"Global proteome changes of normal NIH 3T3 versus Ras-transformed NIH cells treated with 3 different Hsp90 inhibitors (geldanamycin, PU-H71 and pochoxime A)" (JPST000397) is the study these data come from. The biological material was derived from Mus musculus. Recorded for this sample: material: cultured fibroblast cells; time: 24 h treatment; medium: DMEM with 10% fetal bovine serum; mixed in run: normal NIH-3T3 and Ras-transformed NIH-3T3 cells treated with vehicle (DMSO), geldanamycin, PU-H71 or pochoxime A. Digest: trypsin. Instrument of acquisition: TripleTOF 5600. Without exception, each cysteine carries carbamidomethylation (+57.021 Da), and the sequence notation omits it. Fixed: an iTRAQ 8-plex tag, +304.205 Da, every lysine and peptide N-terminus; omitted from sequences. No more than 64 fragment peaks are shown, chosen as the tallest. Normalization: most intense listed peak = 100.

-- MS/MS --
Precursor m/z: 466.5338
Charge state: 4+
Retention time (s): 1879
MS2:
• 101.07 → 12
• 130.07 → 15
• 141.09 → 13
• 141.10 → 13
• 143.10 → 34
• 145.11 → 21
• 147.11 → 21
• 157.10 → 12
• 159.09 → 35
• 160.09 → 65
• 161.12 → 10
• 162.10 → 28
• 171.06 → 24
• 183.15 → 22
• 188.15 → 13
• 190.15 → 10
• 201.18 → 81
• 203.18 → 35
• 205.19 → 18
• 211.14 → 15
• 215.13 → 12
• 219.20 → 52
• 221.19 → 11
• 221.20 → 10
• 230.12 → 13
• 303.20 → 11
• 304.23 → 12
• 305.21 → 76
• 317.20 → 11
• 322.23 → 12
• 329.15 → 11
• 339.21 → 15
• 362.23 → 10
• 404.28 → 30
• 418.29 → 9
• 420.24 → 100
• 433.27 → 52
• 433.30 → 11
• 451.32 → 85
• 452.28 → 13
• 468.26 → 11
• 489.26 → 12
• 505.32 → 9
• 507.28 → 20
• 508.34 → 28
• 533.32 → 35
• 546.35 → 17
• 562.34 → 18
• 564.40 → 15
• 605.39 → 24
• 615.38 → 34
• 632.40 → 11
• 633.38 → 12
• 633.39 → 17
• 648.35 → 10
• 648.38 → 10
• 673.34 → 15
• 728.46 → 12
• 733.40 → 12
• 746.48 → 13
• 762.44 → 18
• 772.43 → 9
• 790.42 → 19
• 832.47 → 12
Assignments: 451.32 (y1+), 433.27 (b1+), 546.35 (b2+), 633.39 (b3+), 746.48 (b4+), 562.34 (y2-NH3+), 317.20 (y3-NH3++), 762.44 (y4-NH3+), 615.38 (b3-H2O+), 728.46 (b4-H2O+), 605.39 (a3+), 329.15 (int(QEA)), 339.21 (int(PLQ)), 305.21 (cleaved tag)
Sequence: QLSLPLQEAQK
Confidence: almost certain
Formula: C69[13C]14H143N21[15N]2O24 | Calculated monoisotopic mass: 1862.1087 Da | Precursor error: -1.4 ppm | Bonds covered: 5 of 10 | Organism: Mus musculus | Observed mass: 1862.106 Da | Order not fixed by the main ion series: P5-Q10